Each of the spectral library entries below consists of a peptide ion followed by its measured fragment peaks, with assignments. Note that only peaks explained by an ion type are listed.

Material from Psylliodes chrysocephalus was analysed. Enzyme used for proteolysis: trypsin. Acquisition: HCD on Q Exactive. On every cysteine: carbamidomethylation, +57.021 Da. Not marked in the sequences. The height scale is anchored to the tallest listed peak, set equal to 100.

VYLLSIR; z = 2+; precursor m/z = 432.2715
72.081 72 imm(V)
86.097 76 imm(L/I)
136.076 87 imm(Y)
158.092 3 y1-NH3
173.128 3 internal LS-CO
175.119 15 y1
183.113 3 internal LS-H2O
199.180 15 internal LL-CO
201.123 4 internal LS
227.176 5 internal LL
235.143 100 a2
249.160 12 internal YL-CO
263.138 44 b2
277.154 5 internal YL
288.202 4 y2
358.205 3 y3-NH3
375.235 21 y3
376.226 5 b3
488.319 36 y4
601.402 61 y5
764.460 9 y6
Match probability: 99%

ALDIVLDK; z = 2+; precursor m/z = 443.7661
72.081 8 imm(V)
84.081 6 imm(K-NH3)
86.097 100 imm(L/I)
129.102 10 y1-H2O
130.086 5 y1-NH3
147.113 16 y1
157.133 97 a2
185.128 28 b2
185.165 11 internal IV-CO
201.123 9 internal LD-CO
213.159 7 internal IV
229.118 16 internal LD
262.139 13 y2
300.155 13 b3
326.242 2 internal IVL
328.186 16 internal DIV
375.223 16 y3
441.272 3 internal LDIV
474.290 11 y4
587.374 7 y5
702.404 24 y6
815.483 1 y7
Match probability: 99%

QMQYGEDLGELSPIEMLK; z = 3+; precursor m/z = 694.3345
147.113 13 y1
159.077 7 internal GE-CO
173.129 5 internal LS-CO
183.149 12 internal PI-CO
187.071 39 internal GE
201.123 20 internal LS
211.144 8 internal PI
215.139 6 internal EL-CO
229.118 8 internal DL
232.112 5 a2
243.080 6 b2-NH3
243.134 5 internal EL
260.107 11 b2
260.197 10 y2
286.139 5 internal DLG
298.176 6 internal LSP
300.155 10 internal LGE
302.097 13 internal GED
340.187 24 internal PIE
365.712 45 y6^2
370.154 8 b3-H2O
371.138 35 b3-NH3
387.186 7 internal GELS
388.164 21 b3
391.237 18 y3
409.228 10 y7^2
415.181 6 internal GEDL
427.220 13 internal ELSP
465.161 16 internal YGED
471.227 19 internal PIEM
520.280 22 y4
533.217 6 b4-H2O
534.202 14 b4-NH3
551.228 11 b4
584.312 10 internal PIEML
591.224 8 b5-NH3
608.249 7 b5
633.367 11 y5
720.273 5 b6-NH3
730.417 100 y6
737.289 9 b6
817.449 100 y7
834.308 25 b7-H2O
852.319 44 b7
930.534 41 y8
947.393 5 b8-H2O
948.384 5 b8-NH3
965.404 10 b8
1004.415 7 b9-H2O
1005.403 7 b9-NH3
1022.423 11 b9
1059.576 10 y9
1098.591 6 y10-H2O
1116.601 28 y10
1133.455 13 b10-H2O
1151.468 18 b10
Match probability: 99%

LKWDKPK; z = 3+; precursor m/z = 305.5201
70.066 12 imm(P)
74.061 3 y1^2
84.081 65 imm(K-NH3)
86.097 100 imm(L/I)
129.102 88 y1-H2O
130.087 11 y1-NH3
147.113 15 y1
159.092 10 imm(W)
226.154 6 y2-H2O
244.164 23 y2
299.514 3 precursor-H2O^3
299.844 4 precursor-NH3^3
328.673 12 y5-NH3^2
337.187 14 y5^2
372.259 5 y3
392.229 11 y6-H2O^2
392.721 25 y6-NH3^2
401.233 29 y6^2
428.268 3 b3
430.209 4 internal KWD
487.284 3 y4
673.367 11 y5
Match probability: 99%

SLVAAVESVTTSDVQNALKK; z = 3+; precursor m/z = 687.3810
143.118 14 internal VA-CO
147.113 5 y1
171.113 18 internal VA
173.128 100 a2
201.123 91 b2
229.118 7 internal VE
242.150 31 internal VAA
275.208 8 y2
298.140 9 internal VES-H2O
300.155 4 internal AVE
300.191 33 b3
313.223 5 internal ALK
316.149 5 internal VES
341.219 4 internal VAAV
353.219 3 b4-H2O
371.191 7 internal AAVE
387.186 4 internal AVES
424.258 4 b5-H2O
442.268 7 b5
552.306 3 y10^2
573.367 5 y5
602.830 9 y11^2
652.360 5 y12^2
695.880 14 y13^2
701.431 6 y6
751.395 6 y14-H2O^2
751.900 6 y14-H2O^2 iso1
760.402 18 y14^2
800.504 7 y7
809.935 17 y15^2
845.455 22 y16^2
880.973 31 y17^2
915.527 7 y8
930.511 14 y18^2
1002.556 17 y9
1103.605 19 y10
1204.653 40 y11
1303.720 8 y12
1390.751 12 y13
1519.792 9 y14
Match probability: 99%

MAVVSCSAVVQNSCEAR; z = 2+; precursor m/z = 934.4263
175.091 13 a2
175.119 16 y1
203.085 64 b2
246.156 10 y2
302.153 100 b3
373.227 18 a4
375.200 7 y3
401.220 14 b4
488.259 4 b5
535.229 6 y4
622.267 16 y5
735.321 8 b7
736.306 29 y6
806.348 15 b8
847.339 8 y7-NH3
864.363 52 y7
905.415 8 b9
963.431 82 y8
1062.500 46 y9
1133.538 33 y10
1220.568 42 y11
1380.601 36 y12
1450.600 8 y13-NH3
1467.635 85 y13
1566.708 26 y14
Match probability: 99%